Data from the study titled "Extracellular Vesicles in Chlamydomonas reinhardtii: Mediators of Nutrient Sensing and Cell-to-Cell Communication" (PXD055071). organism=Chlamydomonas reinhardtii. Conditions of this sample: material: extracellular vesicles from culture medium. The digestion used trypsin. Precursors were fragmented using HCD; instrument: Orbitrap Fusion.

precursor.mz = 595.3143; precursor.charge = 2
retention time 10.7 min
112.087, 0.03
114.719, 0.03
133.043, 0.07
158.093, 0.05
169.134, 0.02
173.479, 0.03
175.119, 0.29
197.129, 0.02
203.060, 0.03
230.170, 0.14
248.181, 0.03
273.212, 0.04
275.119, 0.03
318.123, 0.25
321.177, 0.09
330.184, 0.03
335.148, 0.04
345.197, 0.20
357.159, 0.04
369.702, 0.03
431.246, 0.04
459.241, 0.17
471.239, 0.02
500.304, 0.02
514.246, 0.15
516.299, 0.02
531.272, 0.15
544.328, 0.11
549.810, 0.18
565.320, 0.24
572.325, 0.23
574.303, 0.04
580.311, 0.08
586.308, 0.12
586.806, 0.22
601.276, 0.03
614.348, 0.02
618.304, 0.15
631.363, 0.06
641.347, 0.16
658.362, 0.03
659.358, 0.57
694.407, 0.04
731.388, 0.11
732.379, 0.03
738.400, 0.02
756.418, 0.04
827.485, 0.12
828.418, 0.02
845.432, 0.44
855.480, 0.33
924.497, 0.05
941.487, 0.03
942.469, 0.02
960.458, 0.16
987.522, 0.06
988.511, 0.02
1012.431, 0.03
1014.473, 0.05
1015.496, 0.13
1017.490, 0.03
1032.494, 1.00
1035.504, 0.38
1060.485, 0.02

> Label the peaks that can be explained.
m/z 175.119: y(1)
m/z 335.148: y(2)
m/z 531.272: y(4)
m/z 618.304: y(5)
m/z 731.388: y(6)
m/z 845.432: y(7)
m/z 345.197: b(1)
m/z 459.241: b(2)
m/z 572.325: b(3)
m/z 659.358: b(4)
m/z 855.480: b(6)
m/z 158.093: y(1)-NH3
m/z 318.123: y(2)-NH3
m/z 514.246: y(4)-NH3
m/z 601.276: y(5)-NH3
m/z 641.347: b(4)-H2O
m/z 738.400: b(5)-H2O
m/z 431.246: a(2)
m/z 544.328: a(3)
m/z 631.363: a(4)
m/z 827.485: a(6)
m/z 586.308: parent-H2O++
m/z 586.806: parent-NH3++
m/z 169.134: int(PV-CO)
m/z 197.129: int(PV)
m/z 357.159: int(PVC(+57.02))
m/z 112.087: immonium R-NH3
m/z 133.043: immonium C(cam)
m/z 230.170: cleaved tag

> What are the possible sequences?
(+229.16)-DNLSPVC(+57.02)R
Assignment confidence: 99%

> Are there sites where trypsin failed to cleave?
The peptide contains none.

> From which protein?
Golgi apparatus protein 1 (CHLRE_12g512000v5, A0A2K3D2H8), residues 597 to 604.

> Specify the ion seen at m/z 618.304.
The m/z 618.304 peak is y(5), meaning the last 5 residues (SPVCR), charge 1+.

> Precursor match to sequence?
The calculated m/z equals 595.3135; accordingly, the error equals +1.4 ppm.